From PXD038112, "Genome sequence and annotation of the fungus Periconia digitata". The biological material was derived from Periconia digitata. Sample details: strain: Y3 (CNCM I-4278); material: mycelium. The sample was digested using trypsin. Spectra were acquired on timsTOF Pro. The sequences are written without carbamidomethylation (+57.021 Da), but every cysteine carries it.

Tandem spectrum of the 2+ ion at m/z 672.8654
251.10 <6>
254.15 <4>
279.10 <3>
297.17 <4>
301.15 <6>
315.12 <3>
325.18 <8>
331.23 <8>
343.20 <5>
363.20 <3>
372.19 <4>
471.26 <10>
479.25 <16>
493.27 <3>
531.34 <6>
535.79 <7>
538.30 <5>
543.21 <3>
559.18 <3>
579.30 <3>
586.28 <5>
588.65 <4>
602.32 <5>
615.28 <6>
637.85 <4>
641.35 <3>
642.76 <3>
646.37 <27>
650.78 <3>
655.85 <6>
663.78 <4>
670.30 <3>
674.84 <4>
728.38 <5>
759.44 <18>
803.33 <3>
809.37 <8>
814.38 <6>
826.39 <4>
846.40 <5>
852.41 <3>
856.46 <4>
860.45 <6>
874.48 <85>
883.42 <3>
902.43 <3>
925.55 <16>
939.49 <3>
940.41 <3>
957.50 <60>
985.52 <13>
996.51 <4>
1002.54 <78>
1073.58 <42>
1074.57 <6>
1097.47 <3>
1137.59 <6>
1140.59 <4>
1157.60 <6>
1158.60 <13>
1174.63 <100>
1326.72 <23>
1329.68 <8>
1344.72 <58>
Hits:
1) AVTAQDLDSILAK (0.99)
Elemental formula: C58H101N15O21 | Calculated monoisotopic mass: 1343.7296 Da | Mass error: -10.0 ppm | Share of listed intensity explained: 52% | Backbone bonds with an ion: 8 of 12 | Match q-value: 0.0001 | Neutral mass: 1343.716 Da | Order not fixed by the main ion series: A1-V2, S9-I10, L11-K13
Labelled peaks: 331.23 y3, 531.34 y5, 646.37 y6, 874.48 y8, 1002.54 y9, 1073.58 y10, 1174.63 y11, 343.20 b4, 471.26 b5, 586.28 b6, 814.38 b8, 985.52 y9-NH3, 493.27 y9-NH3++, 1157.60 y11-NH3, 579.30 y11-NH3++, 254.15 b3-H2O, 883.42 b9-H2O, 996.51 b10-H2O